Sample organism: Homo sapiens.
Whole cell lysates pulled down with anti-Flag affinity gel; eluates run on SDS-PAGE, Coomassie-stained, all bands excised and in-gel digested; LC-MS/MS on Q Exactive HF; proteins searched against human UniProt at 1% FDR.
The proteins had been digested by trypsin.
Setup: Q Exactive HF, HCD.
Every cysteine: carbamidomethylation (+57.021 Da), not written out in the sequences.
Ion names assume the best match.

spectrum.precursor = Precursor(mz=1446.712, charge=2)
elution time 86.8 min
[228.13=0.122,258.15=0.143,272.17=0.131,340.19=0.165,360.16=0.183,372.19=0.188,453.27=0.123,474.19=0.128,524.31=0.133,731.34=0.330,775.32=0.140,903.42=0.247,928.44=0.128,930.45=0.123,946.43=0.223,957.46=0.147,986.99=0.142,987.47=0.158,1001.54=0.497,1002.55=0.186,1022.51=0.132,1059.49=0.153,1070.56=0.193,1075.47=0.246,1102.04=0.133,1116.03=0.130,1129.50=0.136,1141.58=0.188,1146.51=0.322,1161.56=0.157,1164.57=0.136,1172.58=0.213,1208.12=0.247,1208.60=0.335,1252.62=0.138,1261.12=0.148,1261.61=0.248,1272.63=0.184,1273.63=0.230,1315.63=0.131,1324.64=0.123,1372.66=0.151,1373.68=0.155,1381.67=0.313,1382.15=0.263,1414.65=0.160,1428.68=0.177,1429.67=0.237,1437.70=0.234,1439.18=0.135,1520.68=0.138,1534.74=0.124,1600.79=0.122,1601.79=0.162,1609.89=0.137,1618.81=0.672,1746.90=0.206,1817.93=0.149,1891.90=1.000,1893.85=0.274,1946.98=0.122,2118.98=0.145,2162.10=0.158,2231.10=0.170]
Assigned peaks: y9 = 1001.54; y14 = 1618.81; y15 = 1746.90; y16 = 1817.93; y17 = 1946.98; y19 = 2162.10; y22++ = 1261.12; b3 = 258.15; b4 = 372.19; b7 = 731.34; b9 = 946.43; b10 = 1075.47; b11 = 1146.51; b14 = 1534.74; b17 = 1891.90; b19++ = 1059.49; b20 = 2231.10; b20++ = 1116.03; b21++ = 1172.58; b22++ = 1208.12; b23++ = 1273.63; y2-H2O = 228.13; y14-H2O = 1600.79; y14-NH3 = 1601.79; y22-NH3++ = 1252.62; b11-NH3 = 1129.50; b24-NH3++ = 1315.63; b25-NH3++ = 1372.66; precursor-H2O++ = 1437.70; PEI internal = 340.19; PFD internal = 360.16; PEIL internal = 453.27; PEILA internal = 524.31
Putative IDs:
1) SGINPFDSQEAKPYKNDPEILAMTNL (0.99)
Elemental formula: C127H198N32O43S
Intensity explained: 58%
Backbone bonds with an ion: 14 of 25
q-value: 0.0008
Protein match: COP9 signalosome complex subunit 2 (COPS2, P61201)
Position in protein: 289-314
Peptide ends: one end was not made by the enzyme